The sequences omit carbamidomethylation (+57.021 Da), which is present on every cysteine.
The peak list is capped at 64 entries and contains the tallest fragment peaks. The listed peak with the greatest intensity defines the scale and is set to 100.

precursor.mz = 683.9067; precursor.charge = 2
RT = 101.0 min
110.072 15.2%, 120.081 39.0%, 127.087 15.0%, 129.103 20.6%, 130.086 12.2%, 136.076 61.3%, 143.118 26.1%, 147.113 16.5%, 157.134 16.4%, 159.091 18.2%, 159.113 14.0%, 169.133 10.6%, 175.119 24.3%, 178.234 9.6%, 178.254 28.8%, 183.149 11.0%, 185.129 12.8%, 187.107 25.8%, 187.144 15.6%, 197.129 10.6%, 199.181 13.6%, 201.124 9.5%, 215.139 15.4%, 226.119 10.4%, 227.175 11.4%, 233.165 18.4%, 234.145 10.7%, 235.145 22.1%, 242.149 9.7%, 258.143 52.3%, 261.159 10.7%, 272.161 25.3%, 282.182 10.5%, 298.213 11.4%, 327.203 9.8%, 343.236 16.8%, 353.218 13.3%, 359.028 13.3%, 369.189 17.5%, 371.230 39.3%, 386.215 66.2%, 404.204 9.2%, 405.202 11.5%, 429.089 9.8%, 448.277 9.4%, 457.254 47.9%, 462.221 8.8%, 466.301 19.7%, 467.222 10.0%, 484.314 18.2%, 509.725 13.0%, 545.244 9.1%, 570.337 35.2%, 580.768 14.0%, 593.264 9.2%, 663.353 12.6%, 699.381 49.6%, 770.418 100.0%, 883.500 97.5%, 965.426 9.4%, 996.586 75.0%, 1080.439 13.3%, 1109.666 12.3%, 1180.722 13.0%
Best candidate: SVAILLAELAPGGR (0.99)
Mods: none | Calculated monoisotopic mass: 1365.7980 Da | Share of listed intensity explained: 57% | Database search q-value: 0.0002 | Termini: one end was not made by the enzyme | Order not fixed by the main ion series: S1-V2, P11-G13
Explained peaks:
110.072 15.2% (?), 120.081 39.0% (?), 127.087 15.0% (?), 129.103 20.6% (?), 130.086 12.2% (?), 136.076 61.3% (?), 143.118 26.1% (?), 147.113 16.5% (?), 157.134 16.4% (internal-AI-CO), 159.091 18.2% (?), 159.113 14.0% (a2), 169.133 10.6% (?), 175.119 24.3% (y1), 178.234 9.6% (?), 178.254 28.8% (?), 183.149 11.0% (?), 185.129 12.8% (internal-AI), 187.107 25.8% (b2), 187.144 15.6% (?), 197.129 10.6% (?), 199.181 13.6% (internal-IL-CO), 201.124 9.5% (?), 215.139 15.4% (?), 226.119 10.4% (internal-APG), 227.175 11.4% (internal-IL), 233.165 18.4% (?), 234.145 10.7% (?), 235.145 22.1% (?), 242.149 9.7% (?), 258.143 52.3% (b3), 261.159 10.7% (?), 272.161 25.3% (?), 282.182 10.5% (internal-LAP), 298.213 11.4% (internal-AIL), 327.203 9.8% (?), 343.236 16.8% (a4), 353.218 13.3% (b4-H2O), 359.028 13.3% (?), 369.189 17.5% (y4-NH3), 371.230 39.3% (b4), 386.215 66.2% (y4), 404.204 9.2% (?), 405.202 11.5% (?), 429.089 9.8% (?), 448.277 9.4% (?), 457.254 47.9% (y5), 462.221 8.8% (?), 466.301 19.7% (b5-H2O), 467.222 10.0% (?), 484.314 18.2% (b5), 509.725 13.0% (?), 545.244 9.1% (?), 570.337 35.2% (y6), 580.768 14.0% (?), 593.264 9.2% (?), 663.353 12.6% (?), 699.381 49.6% (y7), 770.418 100.0% (y8), 883.500 97.5% (y9), 965.426 9.4% (?), 996.586 75.0% (y10), 1080.439 13.3% (?), 1109.666 12.3% (y11), 1180.722 13.0% (?)

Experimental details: The specimen is from Moorella thermoacetica ATCC 39073. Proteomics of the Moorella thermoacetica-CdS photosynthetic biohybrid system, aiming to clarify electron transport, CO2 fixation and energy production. The sample: strain: ATCC 39073. Protein cleavage by trypsin. MS instrument: Orbitrap Fusion Lumos | fragmentation: HCD.